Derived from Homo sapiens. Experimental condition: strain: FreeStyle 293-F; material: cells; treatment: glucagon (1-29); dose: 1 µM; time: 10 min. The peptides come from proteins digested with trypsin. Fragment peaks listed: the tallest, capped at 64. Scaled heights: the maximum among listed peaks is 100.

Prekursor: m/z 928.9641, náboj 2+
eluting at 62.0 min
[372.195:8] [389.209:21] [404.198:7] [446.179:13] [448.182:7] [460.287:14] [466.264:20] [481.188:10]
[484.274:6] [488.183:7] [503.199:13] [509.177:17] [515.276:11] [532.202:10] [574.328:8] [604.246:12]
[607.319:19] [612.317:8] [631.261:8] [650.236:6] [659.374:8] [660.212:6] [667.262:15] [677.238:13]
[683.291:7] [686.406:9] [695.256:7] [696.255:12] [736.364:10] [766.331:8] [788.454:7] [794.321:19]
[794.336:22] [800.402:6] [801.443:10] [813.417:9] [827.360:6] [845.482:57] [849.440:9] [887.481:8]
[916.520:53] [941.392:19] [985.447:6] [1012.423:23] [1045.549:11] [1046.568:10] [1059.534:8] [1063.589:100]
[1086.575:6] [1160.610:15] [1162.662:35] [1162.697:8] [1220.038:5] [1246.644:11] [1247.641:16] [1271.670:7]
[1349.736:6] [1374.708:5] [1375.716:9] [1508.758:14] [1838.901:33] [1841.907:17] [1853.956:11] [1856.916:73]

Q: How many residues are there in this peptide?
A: Length: 16 residues.

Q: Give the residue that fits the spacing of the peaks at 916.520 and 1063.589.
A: The two peaks differ by 147.069; this matches phenylalanine (F), residue mass 147.068.

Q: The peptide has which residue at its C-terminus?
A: R = arginine.

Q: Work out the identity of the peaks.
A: 460.287 y4+ | 574.328 y5+ | 788.454 y7+ | 845.482 y8+ | 916.520 y9+ | 1063.589 y10+ | 1162.662 y11+ | 1508.758 y13+ | 509.177 b4+ | 695.256 b5+ | 794.336 b6+ | 941.392 b7+ | 1012.423 b8+ | 1046.568 y10-NH3+ | 677.238 b5-H2O+ | 481.188 a4+ | 667.262 a5+ | 766.331 a6+

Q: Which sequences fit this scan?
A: YGQC[+57.0215]WVFAGTLNTALR
Match confidence: 99%

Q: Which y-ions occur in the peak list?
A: y4, y5, y7, y8, y9, y10, y11 and y13.

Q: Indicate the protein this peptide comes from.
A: Protein-glutamine gamma-glutamyltransferase E (TGM3, Q08188), residues 270 to 285.

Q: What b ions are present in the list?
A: b4, b5, b6, b7 and b8.